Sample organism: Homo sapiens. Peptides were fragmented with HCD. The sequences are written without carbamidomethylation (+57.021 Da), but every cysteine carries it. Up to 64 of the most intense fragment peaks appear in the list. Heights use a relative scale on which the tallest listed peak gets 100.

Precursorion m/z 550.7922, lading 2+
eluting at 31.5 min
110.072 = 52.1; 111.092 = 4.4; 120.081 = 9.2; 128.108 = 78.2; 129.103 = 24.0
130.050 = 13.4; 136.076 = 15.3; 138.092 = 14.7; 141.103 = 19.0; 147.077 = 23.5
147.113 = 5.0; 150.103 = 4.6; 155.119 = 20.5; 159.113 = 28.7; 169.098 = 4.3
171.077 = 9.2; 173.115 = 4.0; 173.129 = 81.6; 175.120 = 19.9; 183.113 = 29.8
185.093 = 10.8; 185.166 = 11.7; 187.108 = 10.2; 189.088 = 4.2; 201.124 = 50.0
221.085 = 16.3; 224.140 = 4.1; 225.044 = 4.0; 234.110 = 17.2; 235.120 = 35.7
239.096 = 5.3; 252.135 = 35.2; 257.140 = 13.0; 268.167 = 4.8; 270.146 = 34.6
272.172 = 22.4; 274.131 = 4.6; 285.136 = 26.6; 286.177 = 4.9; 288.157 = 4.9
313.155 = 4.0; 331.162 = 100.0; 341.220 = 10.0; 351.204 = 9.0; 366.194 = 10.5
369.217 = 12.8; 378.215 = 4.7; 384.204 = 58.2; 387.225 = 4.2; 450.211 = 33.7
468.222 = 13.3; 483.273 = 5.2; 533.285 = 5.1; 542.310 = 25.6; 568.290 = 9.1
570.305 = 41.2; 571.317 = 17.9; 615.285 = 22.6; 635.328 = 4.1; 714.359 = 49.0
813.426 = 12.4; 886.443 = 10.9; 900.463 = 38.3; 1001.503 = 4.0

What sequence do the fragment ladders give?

Precursor at m/z 550.7922 and 2+, hence neutral mass 1099.570 Da.

y series | from C-terminus | start H2O + H+ (19.018):
y1 147.077: +128.059 = Q
y2 234.110: +87.033 = S
y3 331.162: +97.052 = P
y4 468.222: +137.060 = H
y5 615.285: +147.063 = F
y6 714.359: +99.074 = V
y7 813.426: +99.067 = V
y8 900.463: +87.037 = S
y9 1001.503: +101.040 = T
The whole peptide (MH+) lies 99.07 above the last y ion, matching V

Starting from a proton (1.007), the b series reads from the N-terminus:
b2 201.124: +200.117 = a gap that fits L/I + S, or T + V (order open)
b3 288.157: +87.033 = S
b4 387.225: +99.068 = V

The peptide in the match is VTSVVFHPSQ, at 1099.566 Da by calculation.

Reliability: 0.99
Explained peaks: 110.072 H immonium, 120.081 F immonium, 130.050 y1-NH3, 147.077 y1, 159.113 int(SV-CO), 169.098 int(SV-H2O), 171.077 int(TS-H2O), 173.129 a2, 183.113 b2-H2O, 185.093 int(PS), 187.108 int(SV), 189.088 int(TS), 201.124 b2, 234.110 y2, 235.120 int(HP), 257.140 int(FH-CO), 268.167 int(SVV-H2O), 270.146 b3-H2O, 285.136 int(FH), 286.177 int(SVV), 288.157 b3, 313.155 y3-H2O, 331.162 y3, 369.217 b4-H2O, 384.204 int(VFH), 387.225 b4, 450.211 y4-H2O, 468.222 y4, 483.273 int(VVFH), 615.285 y5, 714.359 y6, 813.426 y7, 900.463 y8, 1001.503 y9